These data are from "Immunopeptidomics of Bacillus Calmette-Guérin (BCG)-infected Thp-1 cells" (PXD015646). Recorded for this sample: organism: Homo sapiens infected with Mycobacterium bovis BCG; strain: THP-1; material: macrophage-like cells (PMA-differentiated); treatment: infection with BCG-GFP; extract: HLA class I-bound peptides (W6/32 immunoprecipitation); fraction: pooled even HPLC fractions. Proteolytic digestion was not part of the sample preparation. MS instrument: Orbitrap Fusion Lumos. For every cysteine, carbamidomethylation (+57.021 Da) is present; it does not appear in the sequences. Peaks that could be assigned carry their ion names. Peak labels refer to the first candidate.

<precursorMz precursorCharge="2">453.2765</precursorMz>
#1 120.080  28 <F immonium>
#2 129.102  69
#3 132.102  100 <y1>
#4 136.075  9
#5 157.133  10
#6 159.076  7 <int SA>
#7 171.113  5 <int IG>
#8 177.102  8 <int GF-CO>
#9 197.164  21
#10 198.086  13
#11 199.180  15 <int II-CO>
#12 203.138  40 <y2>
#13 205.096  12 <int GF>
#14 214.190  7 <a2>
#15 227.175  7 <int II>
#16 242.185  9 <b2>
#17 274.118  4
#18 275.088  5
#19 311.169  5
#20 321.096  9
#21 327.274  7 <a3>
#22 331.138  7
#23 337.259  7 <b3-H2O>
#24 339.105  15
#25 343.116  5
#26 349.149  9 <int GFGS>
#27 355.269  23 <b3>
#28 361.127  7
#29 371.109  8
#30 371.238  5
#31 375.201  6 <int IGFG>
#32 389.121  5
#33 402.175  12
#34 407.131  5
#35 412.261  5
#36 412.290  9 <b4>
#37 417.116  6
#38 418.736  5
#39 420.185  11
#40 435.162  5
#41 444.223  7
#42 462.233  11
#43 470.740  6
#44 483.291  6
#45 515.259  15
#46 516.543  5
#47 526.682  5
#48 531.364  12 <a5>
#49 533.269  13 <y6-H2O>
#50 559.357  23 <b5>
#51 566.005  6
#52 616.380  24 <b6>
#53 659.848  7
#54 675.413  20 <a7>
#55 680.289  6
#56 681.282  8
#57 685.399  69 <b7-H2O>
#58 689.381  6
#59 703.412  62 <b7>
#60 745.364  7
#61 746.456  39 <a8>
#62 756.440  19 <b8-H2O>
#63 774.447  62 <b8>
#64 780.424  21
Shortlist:
1. KIIGFGSAL: 60%
2. KLLGFGSAL: 35%
Mass alone cannot separate the I and L versions.